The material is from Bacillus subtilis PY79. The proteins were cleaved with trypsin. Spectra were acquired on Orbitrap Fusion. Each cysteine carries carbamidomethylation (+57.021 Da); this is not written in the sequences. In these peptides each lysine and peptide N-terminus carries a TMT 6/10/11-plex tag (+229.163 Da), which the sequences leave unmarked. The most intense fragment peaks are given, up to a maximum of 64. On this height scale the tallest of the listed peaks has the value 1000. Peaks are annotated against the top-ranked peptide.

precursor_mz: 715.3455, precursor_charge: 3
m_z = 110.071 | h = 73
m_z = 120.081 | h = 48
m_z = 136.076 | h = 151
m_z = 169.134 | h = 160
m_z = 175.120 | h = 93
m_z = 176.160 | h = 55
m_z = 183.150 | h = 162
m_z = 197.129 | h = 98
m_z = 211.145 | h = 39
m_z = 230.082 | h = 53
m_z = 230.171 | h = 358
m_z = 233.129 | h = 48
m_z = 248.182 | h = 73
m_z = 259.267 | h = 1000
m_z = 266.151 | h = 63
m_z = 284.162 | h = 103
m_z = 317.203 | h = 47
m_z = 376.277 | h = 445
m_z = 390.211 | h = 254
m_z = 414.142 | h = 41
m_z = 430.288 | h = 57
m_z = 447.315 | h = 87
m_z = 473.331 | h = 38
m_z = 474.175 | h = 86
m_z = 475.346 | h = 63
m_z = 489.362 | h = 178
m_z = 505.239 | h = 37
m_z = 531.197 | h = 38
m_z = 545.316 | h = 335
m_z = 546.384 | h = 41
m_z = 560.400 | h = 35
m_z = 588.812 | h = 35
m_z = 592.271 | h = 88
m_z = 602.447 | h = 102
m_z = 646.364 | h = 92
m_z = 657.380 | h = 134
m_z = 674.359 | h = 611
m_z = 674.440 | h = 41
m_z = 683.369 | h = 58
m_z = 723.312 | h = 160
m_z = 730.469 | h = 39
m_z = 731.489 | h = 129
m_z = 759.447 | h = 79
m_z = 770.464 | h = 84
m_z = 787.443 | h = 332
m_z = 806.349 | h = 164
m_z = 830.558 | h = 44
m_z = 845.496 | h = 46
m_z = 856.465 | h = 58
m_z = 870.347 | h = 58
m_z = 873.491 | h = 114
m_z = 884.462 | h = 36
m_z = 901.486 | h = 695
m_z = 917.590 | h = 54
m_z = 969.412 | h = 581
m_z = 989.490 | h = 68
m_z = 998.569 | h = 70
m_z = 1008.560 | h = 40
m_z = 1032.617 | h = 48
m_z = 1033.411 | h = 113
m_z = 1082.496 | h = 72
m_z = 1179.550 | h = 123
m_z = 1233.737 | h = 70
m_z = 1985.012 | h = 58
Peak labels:
175.120,y1
390.211,y4
505.239,y5
592.271,y6
723.312,y7
870.347,y8
1033.411,y9
317.203,b1
430.288,b2
545.316,b3
674.359,b4
787.443,b5
901.486,b6
806.349,y8-64
969.412,y9-64
1082.496,y10-64
1179.550,y11-64
884.462,b6-17
646.364,a4
759.447,a5
873.491,a6
136.076,Y immonium
230.171,intact tag
Call: SLDELNPIYM[Oxidation]MSDSGAR
Posterior probability: 98%
PTMs: oxidation on M10
Formula: C87[13C]4H147N22[15N]O32S2
Calculated monoisotopic mass: 2143.0128 Da
Error: +0.9 ppm
Cleavages seen: 13 of 16
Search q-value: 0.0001
Neutral mass: 2143.015 Da